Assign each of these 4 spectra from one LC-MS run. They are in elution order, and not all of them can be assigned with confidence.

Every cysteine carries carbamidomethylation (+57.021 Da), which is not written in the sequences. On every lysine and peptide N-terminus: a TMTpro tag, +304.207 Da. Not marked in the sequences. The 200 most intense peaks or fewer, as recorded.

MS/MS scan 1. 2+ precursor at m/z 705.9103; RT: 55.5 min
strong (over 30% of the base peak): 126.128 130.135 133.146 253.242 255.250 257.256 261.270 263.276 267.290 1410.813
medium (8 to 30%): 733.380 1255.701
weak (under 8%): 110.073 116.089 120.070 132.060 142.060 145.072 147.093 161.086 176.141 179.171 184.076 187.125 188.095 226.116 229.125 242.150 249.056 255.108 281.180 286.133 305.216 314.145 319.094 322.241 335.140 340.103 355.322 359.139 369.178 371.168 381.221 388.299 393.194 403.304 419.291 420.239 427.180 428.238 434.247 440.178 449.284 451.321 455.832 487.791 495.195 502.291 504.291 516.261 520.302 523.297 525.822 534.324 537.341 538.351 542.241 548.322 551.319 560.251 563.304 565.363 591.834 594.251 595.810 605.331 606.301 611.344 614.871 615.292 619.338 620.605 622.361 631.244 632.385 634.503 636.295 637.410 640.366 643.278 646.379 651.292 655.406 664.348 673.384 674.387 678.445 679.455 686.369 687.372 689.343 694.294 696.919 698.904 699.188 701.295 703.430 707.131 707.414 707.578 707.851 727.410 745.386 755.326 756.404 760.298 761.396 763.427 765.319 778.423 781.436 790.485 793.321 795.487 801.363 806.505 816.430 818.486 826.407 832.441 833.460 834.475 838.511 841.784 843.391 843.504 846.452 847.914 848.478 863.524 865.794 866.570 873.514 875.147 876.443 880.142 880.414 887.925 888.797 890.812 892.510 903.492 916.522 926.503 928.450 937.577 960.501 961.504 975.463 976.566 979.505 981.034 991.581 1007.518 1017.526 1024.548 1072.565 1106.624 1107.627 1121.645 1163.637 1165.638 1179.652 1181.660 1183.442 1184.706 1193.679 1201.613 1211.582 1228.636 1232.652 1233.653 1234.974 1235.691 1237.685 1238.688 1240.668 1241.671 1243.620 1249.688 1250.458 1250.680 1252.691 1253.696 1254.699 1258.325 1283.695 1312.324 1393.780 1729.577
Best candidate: DQGQLNK 0.90
Share of listed intensity explained: 31%
Residues the ladder does not order: none
Peak labels: {"451.321": "y1+", "565.363": "y2+", "678.445": "y3+", "806.505": "y4+", "863.524": "y5+", "991.581": "y6+", "420.239": "b1+", "733.380": "b4+", "846.452": "b5+", "960.501": "b6+", "520.302": "a2+", "1410.813": "precursor+", "305.216": "intact tag", "126.128": "reporter ion", "130.135": "reporter ion", "133.146": "reporter ion", "961.504": "b6+ M+1"}

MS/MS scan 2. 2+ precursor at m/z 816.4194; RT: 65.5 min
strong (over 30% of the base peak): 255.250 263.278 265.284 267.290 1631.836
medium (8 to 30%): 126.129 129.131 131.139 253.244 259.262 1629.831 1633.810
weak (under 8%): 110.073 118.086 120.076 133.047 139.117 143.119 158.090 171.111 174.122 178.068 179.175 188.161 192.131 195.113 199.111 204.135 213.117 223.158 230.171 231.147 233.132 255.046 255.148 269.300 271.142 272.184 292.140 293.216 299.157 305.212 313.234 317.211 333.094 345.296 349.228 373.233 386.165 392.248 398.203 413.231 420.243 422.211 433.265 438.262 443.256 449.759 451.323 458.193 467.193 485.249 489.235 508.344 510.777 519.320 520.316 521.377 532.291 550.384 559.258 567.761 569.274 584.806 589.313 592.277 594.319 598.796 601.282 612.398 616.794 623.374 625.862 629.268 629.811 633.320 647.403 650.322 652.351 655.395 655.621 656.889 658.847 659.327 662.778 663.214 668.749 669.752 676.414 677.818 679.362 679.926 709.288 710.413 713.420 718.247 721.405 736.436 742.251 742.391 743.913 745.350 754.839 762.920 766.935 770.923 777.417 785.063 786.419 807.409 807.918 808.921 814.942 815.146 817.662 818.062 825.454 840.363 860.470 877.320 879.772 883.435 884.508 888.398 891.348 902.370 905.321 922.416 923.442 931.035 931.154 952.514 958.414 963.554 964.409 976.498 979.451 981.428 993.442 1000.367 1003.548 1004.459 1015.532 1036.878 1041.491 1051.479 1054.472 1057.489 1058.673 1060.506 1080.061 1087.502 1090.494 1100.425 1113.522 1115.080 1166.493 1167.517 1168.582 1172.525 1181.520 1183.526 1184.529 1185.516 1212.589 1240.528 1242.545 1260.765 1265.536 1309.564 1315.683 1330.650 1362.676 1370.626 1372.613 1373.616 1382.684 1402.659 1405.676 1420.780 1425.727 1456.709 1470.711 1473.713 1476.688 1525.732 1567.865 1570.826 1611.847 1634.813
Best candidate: DVCQDCVK 0.70
Peak labels: {"451.323": "y1+", "550.384": "y2+", "710.413": "y3+", "825.454": "y4+", "413.231": "y4++", "1113.522": "y6+", "1212.589": "y7+", "420.243": "b1+", "807.409": "b4+", "922.416": "b5+", "1181.520": "b7+", "392.248": "a1+", "1631.836": "precursor+", "305.212": "intact tag", "126.129": "reporter ion", "129.131": "reporter ion", "131.139": "reporter ion"}

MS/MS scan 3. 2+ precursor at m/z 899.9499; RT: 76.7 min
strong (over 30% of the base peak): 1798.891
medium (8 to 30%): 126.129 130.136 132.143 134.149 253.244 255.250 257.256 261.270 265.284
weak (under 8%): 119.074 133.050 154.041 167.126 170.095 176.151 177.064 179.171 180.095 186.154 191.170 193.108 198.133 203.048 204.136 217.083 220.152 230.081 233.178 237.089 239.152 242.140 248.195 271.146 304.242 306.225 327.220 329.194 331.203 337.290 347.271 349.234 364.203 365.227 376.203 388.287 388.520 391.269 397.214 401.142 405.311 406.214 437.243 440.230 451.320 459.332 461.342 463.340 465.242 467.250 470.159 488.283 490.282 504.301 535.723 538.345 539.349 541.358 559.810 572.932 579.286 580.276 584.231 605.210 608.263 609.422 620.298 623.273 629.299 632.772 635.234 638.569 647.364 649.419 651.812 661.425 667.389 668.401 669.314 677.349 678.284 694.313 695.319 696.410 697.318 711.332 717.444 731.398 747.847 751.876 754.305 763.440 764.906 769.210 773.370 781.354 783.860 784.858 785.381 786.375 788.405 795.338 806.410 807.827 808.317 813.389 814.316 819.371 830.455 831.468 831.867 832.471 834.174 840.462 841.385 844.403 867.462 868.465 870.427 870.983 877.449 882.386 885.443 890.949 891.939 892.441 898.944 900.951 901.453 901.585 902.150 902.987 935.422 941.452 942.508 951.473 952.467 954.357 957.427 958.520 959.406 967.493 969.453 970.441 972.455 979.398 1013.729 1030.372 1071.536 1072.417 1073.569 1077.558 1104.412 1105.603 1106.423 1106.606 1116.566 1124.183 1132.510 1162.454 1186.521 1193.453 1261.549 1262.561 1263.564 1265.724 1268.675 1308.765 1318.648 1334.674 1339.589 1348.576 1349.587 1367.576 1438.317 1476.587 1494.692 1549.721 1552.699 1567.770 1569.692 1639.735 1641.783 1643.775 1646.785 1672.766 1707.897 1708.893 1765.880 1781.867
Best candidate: CNDFQYESK 0.70
Peak labels: {"451.320": "y1+", "538.345": "y2+", "667.389": "y3+", "830.455": "y4+", "958.520": "y5+", "1105.603": "y6+", "1334.674": "y8+", "465.242": "b1+", "579.286": "b2+", "694.313": "b3+", "841.385": "b4+", "969.453": "b5+", "1132.510": "b6+", "1261.549": "b7+", "1348.576": "b8+", "437.243": "a1+", "813.389": "a4+", "941.452": "a5+", "890.949": "precursor-H2O++", "1798.891": "precursor+", "126.129": "reporter ion", "130.136": "reporter ion", "132.143": "reporter ion", "134.149": "reporter ion", "539.349": "y2+ M+1", "695.319": "b3+ M+1", "1106.606": "y6+ M+1", "1262.561": "b7+ M+1", "1263.564": "b7+ M+2"}

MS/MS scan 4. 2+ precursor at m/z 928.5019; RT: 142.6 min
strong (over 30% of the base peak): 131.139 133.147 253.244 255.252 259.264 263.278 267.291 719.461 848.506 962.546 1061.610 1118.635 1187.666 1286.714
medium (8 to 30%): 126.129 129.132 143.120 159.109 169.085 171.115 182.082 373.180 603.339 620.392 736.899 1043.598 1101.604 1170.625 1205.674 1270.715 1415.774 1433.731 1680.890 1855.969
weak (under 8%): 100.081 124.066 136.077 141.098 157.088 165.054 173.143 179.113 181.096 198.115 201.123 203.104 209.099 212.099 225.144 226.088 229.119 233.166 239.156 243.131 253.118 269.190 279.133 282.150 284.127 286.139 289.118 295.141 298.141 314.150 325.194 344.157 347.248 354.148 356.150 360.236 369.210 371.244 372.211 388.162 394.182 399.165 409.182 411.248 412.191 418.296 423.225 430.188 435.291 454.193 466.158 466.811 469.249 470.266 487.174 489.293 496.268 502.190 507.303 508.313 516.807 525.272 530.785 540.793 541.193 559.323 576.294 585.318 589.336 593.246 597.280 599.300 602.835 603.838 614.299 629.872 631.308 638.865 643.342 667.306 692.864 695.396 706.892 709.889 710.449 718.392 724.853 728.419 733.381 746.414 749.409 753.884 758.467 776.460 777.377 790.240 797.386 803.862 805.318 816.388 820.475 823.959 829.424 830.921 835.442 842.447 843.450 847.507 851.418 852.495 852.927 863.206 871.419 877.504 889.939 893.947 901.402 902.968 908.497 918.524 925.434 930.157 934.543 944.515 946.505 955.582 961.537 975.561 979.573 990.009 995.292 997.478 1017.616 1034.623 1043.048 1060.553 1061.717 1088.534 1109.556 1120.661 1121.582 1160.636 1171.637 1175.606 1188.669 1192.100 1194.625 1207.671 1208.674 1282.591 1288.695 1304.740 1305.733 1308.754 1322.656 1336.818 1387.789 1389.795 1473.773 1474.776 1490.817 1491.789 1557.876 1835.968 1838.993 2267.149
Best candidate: TTIVENVGSVEGLAY 0.99
Share of listed intensity explained: 49%
Residues the ladder does not order: T1-T2
Peak labels: {"182.082": "y1+", "253.118": "y2+", "423.225": "y4+", "507.303": "b2+", "620.392": "b3+", "719.461": "b4+", "848.506": "b5+", "962.546": "b6+", "1061.610": "b7+", "1118.635": "b8+", "1205.674": "b9+", "1304.740": "b10+", "1490.817": "b12+", "777.377": "y8-H2O+", "1433.731": "y14-NH3+", "489.293": "b2-H2O+", "1043.598": "b7-H2O+", "1101.604": "b8-NH3+", "1187.666": "b9-H2O+", "1286.714": "b10-H2O+", "1415.774": "b11-H2O+", "1473.773": "b12-NH3+", "201.123": "internal VE-CO", "229.119": "internal VE", "286.139": "internal VEG", "136.077": "Y immonium", "126.129": "reporter ion", "129.132": "reporter ion", "131.139": "reporter ion", "133.147": "reporter ion", "1188.669": "b9-H2O+ M+1", "1305.733": "b10+ M+1", "1474.776": "b12-NH3+ M+1"}

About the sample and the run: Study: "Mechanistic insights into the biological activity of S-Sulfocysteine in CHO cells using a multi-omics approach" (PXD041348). The origin of the sample is Cricetulus griseus. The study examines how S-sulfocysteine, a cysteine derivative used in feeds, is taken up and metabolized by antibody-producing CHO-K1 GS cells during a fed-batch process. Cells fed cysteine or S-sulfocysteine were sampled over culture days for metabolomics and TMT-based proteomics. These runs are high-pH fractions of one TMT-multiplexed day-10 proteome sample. Recorded for this sample: run type: fraction series; strain: CHO-K1 GS; material: cells; extract: tryptic peptides, high pH reversed-phase fraction; fraction: fraction 2. Peptides were generated by digestion with trypsin. Instrument used: timsTOF Pro.